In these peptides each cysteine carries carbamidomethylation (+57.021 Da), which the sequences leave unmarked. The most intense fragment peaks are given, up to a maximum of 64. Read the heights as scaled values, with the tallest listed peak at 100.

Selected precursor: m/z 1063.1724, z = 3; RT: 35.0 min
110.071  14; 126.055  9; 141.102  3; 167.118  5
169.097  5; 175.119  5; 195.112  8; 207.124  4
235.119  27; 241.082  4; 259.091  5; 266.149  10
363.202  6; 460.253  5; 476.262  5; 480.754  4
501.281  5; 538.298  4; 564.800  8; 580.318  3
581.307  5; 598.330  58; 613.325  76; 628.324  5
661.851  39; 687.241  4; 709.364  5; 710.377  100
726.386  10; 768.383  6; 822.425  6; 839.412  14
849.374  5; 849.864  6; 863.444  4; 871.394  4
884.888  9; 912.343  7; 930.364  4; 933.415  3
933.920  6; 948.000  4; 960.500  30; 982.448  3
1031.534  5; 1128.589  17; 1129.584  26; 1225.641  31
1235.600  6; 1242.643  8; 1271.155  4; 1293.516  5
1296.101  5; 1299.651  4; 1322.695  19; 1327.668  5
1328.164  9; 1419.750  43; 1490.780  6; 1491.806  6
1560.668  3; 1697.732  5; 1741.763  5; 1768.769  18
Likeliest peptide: GSEEMGGGPGAPHEGPLHAPPPPAPHQPPAASR [99%]
Precursor mass error: -3.1 ppm
Matched intensity: 87%
Source protein: Tumor necrosis factor ligand superfamily member 11 (TNFSF11, O14788)
Protein positions: 14-46
Assignments:
110.071  14 <immonium H>; 126.055  9 <n/a>; 141.102  3 <int. AP-CO>; 167.118  5 <int. PP-CO>
169.097  5 <int. AP>; 175.119  5 <y1>; 195.112  8 <int. PP>; 207.124  4 <int. PH-CO>
235.119  27 <int. PH>; 241.082  4 <int. EE-H2O>; 259.091  5 <int. EE>; 266.149  10 <int. APP>
363.202  6 <int. APPP>; 460.253  5 <int. PPPPA>; 476.262  5 <n/a>; 480.754  4 <y9²⁺>
501.281  5 <y5>; 538.298  4 <n/a>; 564.800  8 <y11²⁺>; 580.318  3 <y6-H2O>
581.307  5 <y6-NH3>; 598.330  58 <y6>; 613.325  76 <y12²⁺>; 628.324  5 <n/a>
661.851  39 <y13²⁺>; 687.241  4 <b8-H2O>; 709.364  5 <y7-NH3>; 710.377  100 <y14²⁺>
726.386  10 <y7>; 768.383  6 <n/a>; 822.425  6 <n/a>; 839.412  14 <n/a>
849.374  5 <b18²⁺>; 849.864  6 <n/a>; 863.444  4 <y8>; 871.394  4 <n/a>
884.888  9 <b19²⁺>; 912.343  7 <b11-H2O>; 930.364  4 <b11>; 933.415  3 <b20²⁺>
933.920  6 <b20²⁺ 13C>; 948.000  4 <y19²⁺>; 960.500  30 <y9>; 982.448  3 <n/a>
1031.534  5 <y10>; 1128.589  17 <y11>; 1129.584  26 <y22²⁺>; 1225.641  31 <y12>
1235.600  6 <n/a>; 1242.643  8 <n/a>; 1271.155  4 <n/a>; 1293.516  5 <b14>
1296.101  5 <n/a>; 1299.651  4 <n/a>; 1322.695  19 <y13>; 1327.668  5 <y28²⁺>
1328.164  9 <y28²⁺ 13C>; 1419.750  43 <y14>; 1490.780  6 <y15>; 1491.806  6 <n/a>
1560.668  3 <b17>; 1697.732  5 <b18>; 1741.763  5 <n/a>; 1768.769  18 <b19>

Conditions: Sample from Homo sapiens. Proteins were proteolysed with trypsin. The fragments were produced by HCD.